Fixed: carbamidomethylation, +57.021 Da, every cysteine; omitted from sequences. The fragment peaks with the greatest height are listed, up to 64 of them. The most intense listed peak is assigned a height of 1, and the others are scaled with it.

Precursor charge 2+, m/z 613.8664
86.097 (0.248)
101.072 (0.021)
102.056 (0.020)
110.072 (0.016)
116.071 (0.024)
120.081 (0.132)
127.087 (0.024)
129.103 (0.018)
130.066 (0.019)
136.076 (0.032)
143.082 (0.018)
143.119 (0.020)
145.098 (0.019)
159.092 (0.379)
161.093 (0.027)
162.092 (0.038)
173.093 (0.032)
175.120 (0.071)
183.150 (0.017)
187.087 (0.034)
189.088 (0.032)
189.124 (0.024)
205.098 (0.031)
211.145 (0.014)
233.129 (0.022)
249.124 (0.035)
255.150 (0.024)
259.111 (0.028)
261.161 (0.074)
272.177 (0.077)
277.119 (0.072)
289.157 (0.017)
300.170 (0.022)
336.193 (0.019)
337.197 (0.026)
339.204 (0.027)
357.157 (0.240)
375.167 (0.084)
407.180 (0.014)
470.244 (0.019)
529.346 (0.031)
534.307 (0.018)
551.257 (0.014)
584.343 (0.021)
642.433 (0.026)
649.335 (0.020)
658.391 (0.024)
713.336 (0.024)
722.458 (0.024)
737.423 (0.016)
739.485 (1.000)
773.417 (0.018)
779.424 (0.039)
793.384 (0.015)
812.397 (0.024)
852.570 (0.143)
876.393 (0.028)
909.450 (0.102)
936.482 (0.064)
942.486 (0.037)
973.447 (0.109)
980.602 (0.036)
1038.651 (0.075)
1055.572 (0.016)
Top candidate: STWLPLQILR, 0.99
Theoretical neutral mass: 1225.7183 Da
Mass error: -0.0 ppm
Explained intensity: 64%
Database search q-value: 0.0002
Observed mass: 1225.718 Da
Peaks accounted for:
  175.120 y1+
  529.346 y4+
  642.433 y5+
  739.485 y6+
  852.570 y7+
  1038.651 y8+
  189.088 b2+
  375.167 b3+
  722.458 y6-NH3+
  357.157 b3-H2O+
  470.244 b4-H2O+
  161.093 a2+
  183.150 internal-LP-CO
  211.145 internal-LP
  272.177 internal-WL-CO
  300.170 internal-WL
  339.204 internal-PLQ
  86.097 imm L/I
  101.072 imm Q
  159.092 imm W

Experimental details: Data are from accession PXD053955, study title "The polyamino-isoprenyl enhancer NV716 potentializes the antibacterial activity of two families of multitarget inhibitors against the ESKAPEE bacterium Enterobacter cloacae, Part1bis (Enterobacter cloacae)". The material is from Enterobacter cloacae. The sample: strain: ATCC 23355; material: cell lysate; extract: streptavidin enrichment of click-labelled proteins. Proteins were proteolysed with trypsin. Note that the instrument was Q Exactive Plus. Multiply charged fragments may be listed at their singly charged m/z, since the data were charge-deconvoluted.